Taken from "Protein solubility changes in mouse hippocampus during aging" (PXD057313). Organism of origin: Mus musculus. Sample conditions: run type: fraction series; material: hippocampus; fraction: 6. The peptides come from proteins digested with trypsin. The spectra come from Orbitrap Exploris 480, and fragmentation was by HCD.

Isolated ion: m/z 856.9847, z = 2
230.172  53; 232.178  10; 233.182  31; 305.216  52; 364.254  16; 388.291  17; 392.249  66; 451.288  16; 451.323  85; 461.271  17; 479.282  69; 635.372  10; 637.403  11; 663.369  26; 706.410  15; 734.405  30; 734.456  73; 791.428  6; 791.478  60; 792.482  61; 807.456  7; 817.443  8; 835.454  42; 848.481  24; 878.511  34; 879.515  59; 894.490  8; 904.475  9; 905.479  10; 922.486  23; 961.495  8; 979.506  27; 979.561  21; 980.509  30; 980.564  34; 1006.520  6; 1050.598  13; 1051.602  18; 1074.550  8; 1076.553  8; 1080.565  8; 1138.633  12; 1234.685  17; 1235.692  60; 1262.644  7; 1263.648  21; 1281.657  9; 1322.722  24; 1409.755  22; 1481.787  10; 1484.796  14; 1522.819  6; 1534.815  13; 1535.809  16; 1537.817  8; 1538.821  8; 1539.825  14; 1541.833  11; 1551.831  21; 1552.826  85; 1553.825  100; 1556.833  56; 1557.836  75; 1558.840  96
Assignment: (+304.21)-SSPSATSGPWK(+304.21)
Confidence: confident
Modifications: a TMTpro tag on the N-terminus and a TMTpro tag on K11; Formula: C64[13C]14H123N15[15N]4O23; Precursor mass error: +9.2 ppm; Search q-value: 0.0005; Protein: Chromosome alignment-maintaining phosphoprotein 1 (Champ1, Q8K327); Protein positions: 315-325
Fragment ions:
  305.216 intact tag
  364.254 a1+
  392.249 b1+
  451.288 a2+
  451.323 y1+
  461.271 b2-H2O+
  479.282 b2+
  635.372 a4+
  637.403 y2+
  663.369 b4+
  706.410 a5+
  734.405 b5+
  734.456 y3+
  791.478 y4+
  792.482 y4+ 13C
  807.456 a6+
  817.443 b6-H2O+
  835.454 b6+
  878.511 y5+
  894.490 a7+
  904.475 b7-H2O+
  905.479 b7-H2O+ 13C
  922.486 b7+
  961.495 b8-H2O+
  979.506 b8+
  979.561 y6+
  980.509 b8+ 13C
  1050.598 y7+
  1076.553 b9+
  1234.685 y9+
  1262.644 b10+